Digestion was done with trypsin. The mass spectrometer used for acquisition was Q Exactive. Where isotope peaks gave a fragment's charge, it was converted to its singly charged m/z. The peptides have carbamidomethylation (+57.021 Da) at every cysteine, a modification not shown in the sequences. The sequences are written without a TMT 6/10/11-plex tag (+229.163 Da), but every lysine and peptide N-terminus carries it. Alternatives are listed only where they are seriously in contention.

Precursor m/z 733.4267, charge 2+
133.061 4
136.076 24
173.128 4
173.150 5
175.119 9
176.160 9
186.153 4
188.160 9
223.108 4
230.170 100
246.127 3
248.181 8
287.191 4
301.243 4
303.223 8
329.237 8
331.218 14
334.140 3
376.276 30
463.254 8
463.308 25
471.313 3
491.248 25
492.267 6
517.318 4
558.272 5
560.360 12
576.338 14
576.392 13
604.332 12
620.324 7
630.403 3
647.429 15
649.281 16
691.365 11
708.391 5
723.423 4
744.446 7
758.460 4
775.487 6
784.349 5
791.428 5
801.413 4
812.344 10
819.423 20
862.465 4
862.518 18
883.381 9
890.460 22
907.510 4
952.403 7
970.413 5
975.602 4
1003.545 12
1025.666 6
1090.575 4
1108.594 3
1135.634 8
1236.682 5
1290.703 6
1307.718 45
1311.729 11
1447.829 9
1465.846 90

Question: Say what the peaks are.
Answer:
cleaved tag 230.170
a1 303.223
b1 331.218
y1 376.276
a2 463.254
y2 463.308
b2 491.248
a3 576.338
y3 576.392
b3 604.332
y4-NH3 630.403
y4 647.429
b4 691.365
y5-NH3 758.460
y5 775.487
a5 791.428
b5-H2O 801.413
b5 819.423
a6 862.465
y6 862.518
b6 890.460
y7 975.602
b7 1003.545
b8 1090.575
y8 1135.634
precursor 1465.846

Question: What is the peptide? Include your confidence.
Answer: TCISQALSK
Confidence: confident

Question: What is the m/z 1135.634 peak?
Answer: Peak at m/z 1135.634, assigned y8: the last 8 residues (CISQALSK), charge 1+.

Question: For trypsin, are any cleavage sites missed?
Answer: No missed sites.

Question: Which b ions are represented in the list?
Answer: b1, b2, b3, b4, b5, b6, b7 and b8.